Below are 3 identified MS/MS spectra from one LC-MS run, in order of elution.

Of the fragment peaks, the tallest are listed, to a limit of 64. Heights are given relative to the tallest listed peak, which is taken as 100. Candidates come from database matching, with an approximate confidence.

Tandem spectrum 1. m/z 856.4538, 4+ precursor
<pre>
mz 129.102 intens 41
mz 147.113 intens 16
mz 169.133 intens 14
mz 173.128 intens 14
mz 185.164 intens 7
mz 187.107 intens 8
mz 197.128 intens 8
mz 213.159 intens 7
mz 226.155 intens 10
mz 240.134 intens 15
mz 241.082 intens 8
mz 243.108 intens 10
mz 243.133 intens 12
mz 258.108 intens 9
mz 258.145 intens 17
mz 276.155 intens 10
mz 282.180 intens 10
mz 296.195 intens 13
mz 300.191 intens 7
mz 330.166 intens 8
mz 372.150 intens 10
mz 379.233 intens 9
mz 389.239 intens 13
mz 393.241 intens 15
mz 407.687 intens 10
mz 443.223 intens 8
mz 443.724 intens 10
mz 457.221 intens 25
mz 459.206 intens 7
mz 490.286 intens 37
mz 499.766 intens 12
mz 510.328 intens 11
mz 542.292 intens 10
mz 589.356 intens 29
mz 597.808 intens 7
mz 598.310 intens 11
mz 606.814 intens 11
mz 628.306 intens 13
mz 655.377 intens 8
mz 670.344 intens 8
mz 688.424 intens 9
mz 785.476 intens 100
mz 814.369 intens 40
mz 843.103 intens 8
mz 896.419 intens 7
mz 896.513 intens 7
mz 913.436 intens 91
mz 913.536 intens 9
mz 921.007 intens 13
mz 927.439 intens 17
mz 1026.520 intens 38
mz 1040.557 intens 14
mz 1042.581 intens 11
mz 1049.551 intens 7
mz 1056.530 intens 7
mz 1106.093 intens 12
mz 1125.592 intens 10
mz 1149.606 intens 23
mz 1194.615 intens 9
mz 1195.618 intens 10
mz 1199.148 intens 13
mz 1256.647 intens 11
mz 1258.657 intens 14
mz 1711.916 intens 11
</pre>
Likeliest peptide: GGQEKQGEVIVSIEEKPKEVSEEQPVVTLEK [secure, 99%]
PTMs: none | Formula: C148H248N38O54
Marked peaks: 129.102 y1-H2O, 147.113 y1, 169.133 int. PV-CO, 185.164 int. VI-CO, 187.107 int. VS, 197.128 int. PV, 213.159 int. VI, 226.155 int. KP, 243.108 b3, 243.133 int. IE, 258.108 int. QE, 258.145 y2-H2O, 276.155 y2, 282.180 int. IVS-H2O, 296.195 int. PVV, 300.191 int. IVS, 330.166 int. SIE, 372.150 b4, 389.239 y3, 393.241 y7^2, 407.687 b8^2, 443.223 int. GQEK, 457.221 b9^2, 459.206 int. SIEE, 490.286 y4, 510.328 int. PVVTL, 589.356 y5, 597.808 b12-H2O^2, 598.310 b12-H2O^2+i, 606.814 b12^2, 628.306 b6, 670.344 int. PKEVSE, 688.424 y6, 785.476 y7, 814.369 b8, 896.419 b9-NH3, 896.513 y8-NH3, 913.436 b9, 913.536 y8, 1026.520 b10, 1042.581 y9, 1049.551 y18^2, 1106.093 y19^2, 1125.592 b11, 1149.606 y20^2, 1194.615 b12-H2O, 1195.618 b12-H2O+i, 1199.148 y21^2, 1258.657 y11

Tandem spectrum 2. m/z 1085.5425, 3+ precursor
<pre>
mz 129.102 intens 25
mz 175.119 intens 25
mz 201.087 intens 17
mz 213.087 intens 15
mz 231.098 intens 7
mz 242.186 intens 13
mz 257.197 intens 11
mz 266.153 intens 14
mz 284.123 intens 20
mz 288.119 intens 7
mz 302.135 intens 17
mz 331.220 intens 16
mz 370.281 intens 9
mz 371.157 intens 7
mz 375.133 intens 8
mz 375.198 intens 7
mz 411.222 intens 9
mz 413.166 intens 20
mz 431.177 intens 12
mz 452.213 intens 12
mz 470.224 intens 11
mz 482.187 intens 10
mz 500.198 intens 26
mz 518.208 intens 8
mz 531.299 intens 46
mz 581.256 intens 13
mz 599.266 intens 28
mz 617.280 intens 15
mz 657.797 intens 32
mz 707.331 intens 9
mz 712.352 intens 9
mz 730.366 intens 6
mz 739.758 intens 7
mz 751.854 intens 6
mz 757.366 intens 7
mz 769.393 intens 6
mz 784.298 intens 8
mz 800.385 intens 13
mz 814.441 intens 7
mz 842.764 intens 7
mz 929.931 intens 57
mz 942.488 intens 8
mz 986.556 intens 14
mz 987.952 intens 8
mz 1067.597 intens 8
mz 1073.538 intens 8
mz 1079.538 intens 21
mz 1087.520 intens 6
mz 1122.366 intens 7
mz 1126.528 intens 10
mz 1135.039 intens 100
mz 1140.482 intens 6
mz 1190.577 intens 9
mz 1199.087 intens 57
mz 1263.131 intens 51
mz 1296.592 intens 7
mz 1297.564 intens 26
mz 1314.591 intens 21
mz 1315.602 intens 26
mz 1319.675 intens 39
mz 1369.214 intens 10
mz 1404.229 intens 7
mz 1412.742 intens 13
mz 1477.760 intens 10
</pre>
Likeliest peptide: ETAESVLKKPVVDC[+57.0215]VVSVPC[+57.0215]FYTDAERR [secure, 99%]
PTMs: carbamidomethylation on C14 and carbamidomethylation on C20 | Formula: C141H228N38O46S2
Marked peaks: 175.119 y1, 201.087 int. AE, 213.087 b2-H2O, 231.098 b2, 242.186 int. LK, 257.197 int. KK, 266.153 y4^2, 284.123 b3-H2O, 288.119 int. AES, 302.135 b3, 331.220 y2, 370.281 int. LKK, 375.133 int. VDC[+57.0215], 411.222 int. PVVD, 413.166 b4-H2O, 431.177 b4, 500.198 b5-H2O, 518.208 b5, 531.299 y4, 599.266 b6-H2O, 617.280 b6, 657.797 y10^2, 707.331 y11^2, 712.352 b7-H2O, 730.366 b7, 784.298 int. PC[+57.0215]FYTD, 800.385 y13^2, 929.931 y15^2, 986.556 b9, 1079.538 precursor-H2O^3, 1126.528 y19-NH3^2, 1135.039 y19^2, 1190.577 y20-NH3^2, 1199.087 y20^2, 1263.131 y21^2, 1296.592 y10-H2O, 1297.564 y10-NH3, 1314.591 y10, 1315.602 y10+i, 1319.675 y22^2, 1369.214 y23^2, 1404.229 y24-NH3^2, 1412.742 y24^2

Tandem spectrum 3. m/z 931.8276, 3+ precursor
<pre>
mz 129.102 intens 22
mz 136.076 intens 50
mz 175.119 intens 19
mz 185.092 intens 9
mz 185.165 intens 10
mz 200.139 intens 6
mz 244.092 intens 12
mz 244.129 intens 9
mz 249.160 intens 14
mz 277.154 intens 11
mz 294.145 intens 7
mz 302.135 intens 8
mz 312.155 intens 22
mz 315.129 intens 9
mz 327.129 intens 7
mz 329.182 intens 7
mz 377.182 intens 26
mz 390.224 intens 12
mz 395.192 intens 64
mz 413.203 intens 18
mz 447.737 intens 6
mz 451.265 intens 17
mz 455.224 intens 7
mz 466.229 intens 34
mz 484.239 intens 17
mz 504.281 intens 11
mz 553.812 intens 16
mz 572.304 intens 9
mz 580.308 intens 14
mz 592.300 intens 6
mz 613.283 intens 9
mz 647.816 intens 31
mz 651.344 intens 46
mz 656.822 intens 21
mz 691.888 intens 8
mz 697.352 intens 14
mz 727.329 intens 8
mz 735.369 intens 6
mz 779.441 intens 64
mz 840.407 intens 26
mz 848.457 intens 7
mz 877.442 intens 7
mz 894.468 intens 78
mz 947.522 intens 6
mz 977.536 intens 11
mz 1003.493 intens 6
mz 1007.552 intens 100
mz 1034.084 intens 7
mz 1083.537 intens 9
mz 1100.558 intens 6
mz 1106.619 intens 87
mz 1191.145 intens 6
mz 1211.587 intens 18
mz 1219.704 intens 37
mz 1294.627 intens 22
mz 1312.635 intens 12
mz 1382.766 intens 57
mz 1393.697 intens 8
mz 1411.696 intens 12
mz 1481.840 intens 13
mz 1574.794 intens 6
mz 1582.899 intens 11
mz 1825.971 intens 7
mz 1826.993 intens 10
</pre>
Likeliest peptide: [-17.0265]-QVTTAENLKDQTVYIVLDKAEYLR [secure, 99%]
PTMs: cyclisation to pyroglutamate on the N-terminus | Formula: C125H201N31O41
Marked peaks: 136.076 imm. Y, 175.119 y1, 200.139 int. KA, 244.092 int. EN, 244.129 int. KD, 249.160 int. YI-CO, 277.154 int. YI, 294.145 b3-H2O, 302.135 int. TAE, 312.155 b3, 315.129 int. AEN, 329.182 int. QTV, 390.224 y6^2, 395.192 b4-H2O, 413.203 b4, 447.737 y7^2, 451.265 y3, 466.229 b5-H2O, 484.239 b5, 504.281 y8^2, 553.812 y9^2, 580.308 y4, 613.283 b6, 647.816 b12-H2O^2, 651.344 y5, 656.822 b12^2, 691.888 y11^2, 697.352 b13-H2O^2, 727.329 b7, 779.441 y6, 840.407 b8, 877.442 y7-NH3, 894.468 y7, 977.536 y16^2, 1007.552 y8, 1034.084 y17^2, 1083.537 b10, 1106.619 y9, 1191.145 y20^2, 1211.587 b11, 1219.704 y10, 1294.627 b12-H2O, 1312.635 b12, 1382.766 y11, 1393.697 b13-H2O, 1411.696 b13, 1481.840 y12, 1825.971 y15

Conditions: The biological material was derived from Homo sapiens. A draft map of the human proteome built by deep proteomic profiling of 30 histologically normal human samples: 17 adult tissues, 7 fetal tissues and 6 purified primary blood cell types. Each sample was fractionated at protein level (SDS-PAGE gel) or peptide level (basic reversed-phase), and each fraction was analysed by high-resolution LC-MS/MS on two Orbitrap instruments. Experimental condition: clinical group: histologically normal; time: fetal; material: ovary; extract: basic reversed-phase peptide fractionation; method: basic reversed-phase fractionation, LTQ Orbitrap Elite; fraction: 18. The digesting enzyme was trypsin. The fragmentation method was HCD.